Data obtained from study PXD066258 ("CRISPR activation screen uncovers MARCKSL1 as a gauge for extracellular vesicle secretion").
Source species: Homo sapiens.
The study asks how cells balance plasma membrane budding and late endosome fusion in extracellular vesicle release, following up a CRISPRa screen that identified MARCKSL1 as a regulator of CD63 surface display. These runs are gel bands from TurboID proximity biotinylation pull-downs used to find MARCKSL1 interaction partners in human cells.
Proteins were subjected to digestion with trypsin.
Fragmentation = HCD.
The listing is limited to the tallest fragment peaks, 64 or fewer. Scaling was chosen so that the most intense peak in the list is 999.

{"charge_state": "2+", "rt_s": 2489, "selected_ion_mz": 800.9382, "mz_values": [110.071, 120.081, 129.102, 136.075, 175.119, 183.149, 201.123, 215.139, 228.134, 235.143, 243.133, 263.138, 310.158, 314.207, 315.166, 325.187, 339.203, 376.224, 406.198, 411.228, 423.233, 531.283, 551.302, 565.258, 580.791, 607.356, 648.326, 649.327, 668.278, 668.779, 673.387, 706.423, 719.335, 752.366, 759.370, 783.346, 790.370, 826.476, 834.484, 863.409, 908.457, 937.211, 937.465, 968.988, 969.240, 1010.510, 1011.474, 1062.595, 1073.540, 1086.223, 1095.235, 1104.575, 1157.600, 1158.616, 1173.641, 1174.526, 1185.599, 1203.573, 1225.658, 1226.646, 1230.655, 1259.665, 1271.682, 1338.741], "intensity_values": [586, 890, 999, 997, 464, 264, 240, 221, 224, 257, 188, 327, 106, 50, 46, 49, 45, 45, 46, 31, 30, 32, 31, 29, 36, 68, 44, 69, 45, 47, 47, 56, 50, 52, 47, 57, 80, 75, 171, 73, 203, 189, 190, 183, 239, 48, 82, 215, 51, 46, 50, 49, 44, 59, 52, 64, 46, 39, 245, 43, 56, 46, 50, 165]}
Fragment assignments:
- 136.075: immonium Y
- 120.081: immonium F
- 175.119: y1
- 263.138: b2
- 235.143: a2
- 1225.658: y10
- 228.134: int(VQ)
- 1062.595: y9
- 834.484: y7
- 1338.741: y11
- 607.356: y5
- 706.423: y6
- 406.198: int(LYE)
- 376.224: b3
- 423.233: y3
Match: YVLYEVQVLAFTR [very strong]
Monoisotopic mass: 1599.8661 Da